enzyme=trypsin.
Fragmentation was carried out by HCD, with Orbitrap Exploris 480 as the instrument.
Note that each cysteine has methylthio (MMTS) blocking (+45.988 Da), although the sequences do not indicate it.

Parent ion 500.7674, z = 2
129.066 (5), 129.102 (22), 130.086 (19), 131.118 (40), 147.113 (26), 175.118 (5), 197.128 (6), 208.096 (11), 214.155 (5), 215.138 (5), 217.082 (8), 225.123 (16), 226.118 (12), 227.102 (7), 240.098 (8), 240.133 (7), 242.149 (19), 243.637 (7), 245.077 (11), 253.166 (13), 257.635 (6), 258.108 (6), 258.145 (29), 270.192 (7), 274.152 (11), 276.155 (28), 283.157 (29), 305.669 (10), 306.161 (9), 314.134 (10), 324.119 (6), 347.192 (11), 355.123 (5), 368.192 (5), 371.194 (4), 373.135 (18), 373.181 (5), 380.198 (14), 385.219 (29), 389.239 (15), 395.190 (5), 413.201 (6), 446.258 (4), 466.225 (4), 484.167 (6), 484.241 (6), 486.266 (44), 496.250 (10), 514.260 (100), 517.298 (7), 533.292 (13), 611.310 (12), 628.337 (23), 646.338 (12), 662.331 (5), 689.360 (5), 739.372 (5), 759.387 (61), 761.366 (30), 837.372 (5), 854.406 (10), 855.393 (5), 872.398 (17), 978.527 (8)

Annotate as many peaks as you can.
147.113,y1 +K
276.155,y2 +E
347.192,y3 +A
446.258,y4 +V
533.292,y5 +S
662.331,y6 +E
759.387,y7 +P
380.198,y7(2+)
242.149,b2 +LQ
129.102,y1-H2O
130.086,y1-NH3
258.145,y2-H2O
371.194,y7-H2O(2+)
225.123,b2-NH3
214.155,a2
314.134,int. PES
413.201,int. PESV
484.241,int. PESVA

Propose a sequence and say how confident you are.
LQPESVAEK
How sure: 99%
Likely co-fragmented peptide: LRDEPQDEQIEK, charge 3, m/z 500.58; its peaks: b2 270.192, b3 385.219, y3 389.239, b4 514.260, y4 517.298, b5 611.310, y5 646.338, b6 739.372, y6 761.366